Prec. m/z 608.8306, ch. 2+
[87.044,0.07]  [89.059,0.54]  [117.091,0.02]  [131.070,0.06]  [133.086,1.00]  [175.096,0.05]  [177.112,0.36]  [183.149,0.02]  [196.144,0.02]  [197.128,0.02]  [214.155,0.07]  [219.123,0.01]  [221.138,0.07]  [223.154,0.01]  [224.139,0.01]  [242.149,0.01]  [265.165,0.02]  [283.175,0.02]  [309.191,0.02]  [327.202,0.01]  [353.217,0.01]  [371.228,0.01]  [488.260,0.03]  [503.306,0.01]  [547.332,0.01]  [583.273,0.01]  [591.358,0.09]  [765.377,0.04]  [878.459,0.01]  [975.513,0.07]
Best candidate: QIPIGAEDVFK
How sure: 0.80
Not ruled out: none found
Observed mass: 1215.647 Da
What each peak is: 765.377 [y7], 878.459 [y8 +I], 975.513 [y9 +P], 488.260 [y9++], 242.149 [b2 +QI], 224.139 [b2-H2O], 214.155 [a2]

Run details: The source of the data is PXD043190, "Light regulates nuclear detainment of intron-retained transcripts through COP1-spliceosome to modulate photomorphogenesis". The sample material stems from Arabidopsis thaliana. Recorded for this sample: genotype: DCS1 overexpression (YFP tag); treatment: immunoprecipitation bait DCS1 (YFP tag). Enzyme used for proteolysis: trypsin. Recorded with HCD fragmentation (instrument: Orbitrap Fusion).